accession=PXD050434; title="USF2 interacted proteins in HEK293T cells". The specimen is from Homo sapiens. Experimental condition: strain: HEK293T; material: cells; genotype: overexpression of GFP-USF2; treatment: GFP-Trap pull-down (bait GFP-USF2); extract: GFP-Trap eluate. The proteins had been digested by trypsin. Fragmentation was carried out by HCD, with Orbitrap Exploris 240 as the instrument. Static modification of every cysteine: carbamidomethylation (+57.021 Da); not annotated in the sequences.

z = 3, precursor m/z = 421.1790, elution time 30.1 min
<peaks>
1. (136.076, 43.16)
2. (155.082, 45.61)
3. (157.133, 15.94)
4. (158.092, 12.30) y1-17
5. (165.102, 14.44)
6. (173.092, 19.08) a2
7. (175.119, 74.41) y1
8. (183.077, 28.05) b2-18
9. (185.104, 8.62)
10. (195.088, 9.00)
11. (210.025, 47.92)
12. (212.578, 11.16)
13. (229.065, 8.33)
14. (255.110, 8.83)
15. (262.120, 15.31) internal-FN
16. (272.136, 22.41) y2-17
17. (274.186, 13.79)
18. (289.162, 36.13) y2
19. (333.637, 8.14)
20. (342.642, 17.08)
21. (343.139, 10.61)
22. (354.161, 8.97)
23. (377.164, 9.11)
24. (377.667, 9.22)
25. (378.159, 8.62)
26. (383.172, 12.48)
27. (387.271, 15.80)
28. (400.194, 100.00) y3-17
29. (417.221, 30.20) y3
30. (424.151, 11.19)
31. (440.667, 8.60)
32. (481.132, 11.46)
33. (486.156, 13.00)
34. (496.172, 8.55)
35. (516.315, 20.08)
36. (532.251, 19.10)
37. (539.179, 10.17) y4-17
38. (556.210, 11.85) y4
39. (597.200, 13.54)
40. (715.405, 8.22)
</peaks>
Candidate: EAFNMIDQNR with an aluminium ion in place of three protons (+23.958 Da) (unlocalised) (40%)
Precursor neutral mass: 1260.515 Da